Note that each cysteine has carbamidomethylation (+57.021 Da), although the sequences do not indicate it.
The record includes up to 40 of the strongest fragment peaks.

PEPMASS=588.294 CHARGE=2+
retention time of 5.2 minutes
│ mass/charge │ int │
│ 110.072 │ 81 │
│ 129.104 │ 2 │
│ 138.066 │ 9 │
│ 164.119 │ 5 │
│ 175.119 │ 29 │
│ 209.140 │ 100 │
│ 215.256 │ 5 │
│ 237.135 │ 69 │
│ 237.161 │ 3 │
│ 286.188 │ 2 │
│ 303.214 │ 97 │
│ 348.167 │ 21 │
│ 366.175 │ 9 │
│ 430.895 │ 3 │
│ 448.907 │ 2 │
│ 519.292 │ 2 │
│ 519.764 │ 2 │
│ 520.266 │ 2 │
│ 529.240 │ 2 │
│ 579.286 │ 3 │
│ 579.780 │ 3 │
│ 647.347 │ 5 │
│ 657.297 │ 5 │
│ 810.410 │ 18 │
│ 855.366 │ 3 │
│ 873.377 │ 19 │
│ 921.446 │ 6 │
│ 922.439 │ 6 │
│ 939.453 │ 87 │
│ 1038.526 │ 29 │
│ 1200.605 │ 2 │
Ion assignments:
175.119,y1
303.214,y2
519.292,y4
647.347,y5
810.410,y6
939.453,y7
1038.526,y8
519.764,y8++
237.135,b2
366.175,b3
529.240,b4
657.297,b5
873.377,b7
286.188,y2-NH3
921.446,y7-H2O
348.167,b3-H2O
855.366,b7-H2O
209.140,a2
579.286,prec-H2O++
579.780,prec-NH3++
110.072,immonium H
520.266,y8++ 13C
Likeliest peptide: HVEYQTDKR, high
Modified residues: none | Molecular formula: C50H78N16O17 | Matched intensity: 94% | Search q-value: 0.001 | From protein: Elongation factor Tu (tuf, Q0RRS3) | Precursor neutral mass: 1174.573 Da | Termini: one end was not made by the enzyme

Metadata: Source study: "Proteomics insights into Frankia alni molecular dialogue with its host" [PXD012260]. The biological source of the sample is Frankia alni ACN14a. Sample conditions: strain: ACN14a. Enzymatic digestion was performed using trypsin. Instrument of acquisition: Q Exactive.